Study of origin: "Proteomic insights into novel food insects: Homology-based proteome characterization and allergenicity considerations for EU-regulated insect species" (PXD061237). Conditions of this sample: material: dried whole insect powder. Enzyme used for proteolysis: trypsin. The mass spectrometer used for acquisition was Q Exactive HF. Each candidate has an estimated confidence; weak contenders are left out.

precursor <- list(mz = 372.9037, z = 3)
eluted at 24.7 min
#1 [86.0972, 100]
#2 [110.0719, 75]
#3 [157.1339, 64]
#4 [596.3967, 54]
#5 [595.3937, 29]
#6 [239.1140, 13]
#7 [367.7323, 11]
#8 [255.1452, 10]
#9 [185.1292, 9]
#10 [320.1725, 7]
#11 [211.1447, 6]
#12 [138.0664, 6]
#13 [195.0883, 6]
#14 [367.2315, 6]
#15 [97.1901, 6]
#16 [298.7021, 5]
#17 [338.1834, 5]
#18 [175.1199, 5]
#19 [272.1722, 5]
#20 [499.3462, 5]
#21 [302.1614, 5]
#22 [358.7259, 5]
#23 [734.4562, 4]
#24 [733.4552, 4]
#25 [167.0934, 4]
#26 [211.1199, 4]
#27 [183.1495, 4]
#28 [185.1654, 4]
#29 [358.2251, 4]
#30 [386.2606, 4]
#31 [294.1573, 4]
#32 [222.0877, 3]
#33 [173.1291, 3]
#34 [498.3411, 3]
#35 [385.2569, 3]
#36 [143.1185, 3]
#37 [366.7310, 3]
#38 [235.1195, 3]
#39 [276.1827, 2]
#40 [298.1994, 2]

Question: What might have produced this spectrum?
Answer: AIVTHPLLPR
Match confidence: near certain

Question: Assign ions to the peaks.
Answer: {"86.10": "imm. L/I", "110.07": "imm. H", "157.13": "a2", "175.12": "y1", "183.15": "internal PL-28", "185.13": "b2", "211.12": "internal TH-28", "211.14": "internal PL", "235.12": "internal HP", "239.11": "internal TH", "255.15": "y2-17", "272.17": "y2", "298.20": "y5^2", "320.17": "internal VTH-18", "338.18": "internal VTH", "385.26": "y3", "498.34": "y4", "595.39": "y5"}